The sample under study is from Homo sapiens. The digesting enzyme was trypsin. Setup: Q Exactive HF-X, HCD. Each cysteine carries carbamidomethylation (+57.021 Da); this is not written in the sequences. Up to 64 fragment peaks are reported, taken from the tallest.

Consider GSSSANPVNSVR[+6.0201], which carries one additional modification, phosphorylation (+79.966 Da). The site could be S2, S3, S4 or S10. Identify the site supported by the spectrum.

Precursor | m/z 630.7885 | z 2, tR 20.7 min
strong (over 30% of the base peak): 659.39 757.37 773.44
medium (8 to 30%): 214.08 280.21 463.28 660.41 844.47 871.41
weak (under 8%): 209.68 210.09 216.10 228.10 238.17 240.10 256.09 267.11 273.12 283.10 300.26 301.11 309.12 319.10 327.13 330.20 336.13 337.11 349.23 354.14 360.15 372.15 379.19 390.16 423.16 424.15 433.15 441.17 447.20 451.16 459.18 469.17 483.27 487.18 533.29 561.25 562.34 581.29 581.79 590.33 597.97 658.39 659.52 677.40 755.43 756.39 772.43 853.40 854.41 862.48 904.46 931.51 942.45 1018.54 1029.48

S10 fits y6^2+ at 379.19, y6 at 757.37 and y7 at 871.41; the alternative, S4, fails to. Compatible with y6^2+ at 379.19, y6 at 757.37 and y7 at 871.41: S10. Not compatible: S3. Take y6^2+ at 379.19, y6 at 757.37 and y7 at 871.41: this evidence fits S10 and not S2. Localized to S10: GSSSANPVNS[+79.9663]VR[+6.0201].

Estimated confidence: secure, 99%
Peaks accounted for: y2 at 280.21; y3 at 447.20; y4 at 561.25; y6 at 757.37; y6^2+ at 379.19; y7 at 871.41; y8 at 942.45; y9 at 1029.48; b5 at 390.16; y3-H3PO4 at 349.23; y4-H3PO4 at 463.28; y5-H3PO4 at 562.34; y6-H3PO4 at 659.39; y6-H3PO4^2+ at 330.20; y7-H3PO4 at 773.44; y7-H2O at 853.40; y8-H3PO4 at 844.47; y9-H3PO4 at 931.51; y10-H3PO4 at 1018.54; b3-H2O at 214.08; b4-H2O at 301.11; b5-H2O at 372.15; b6-NH3 at 487.18; prec-H3PO4^2+ at 581.79; internal SAN at 273.12; internal SSAN at 360.15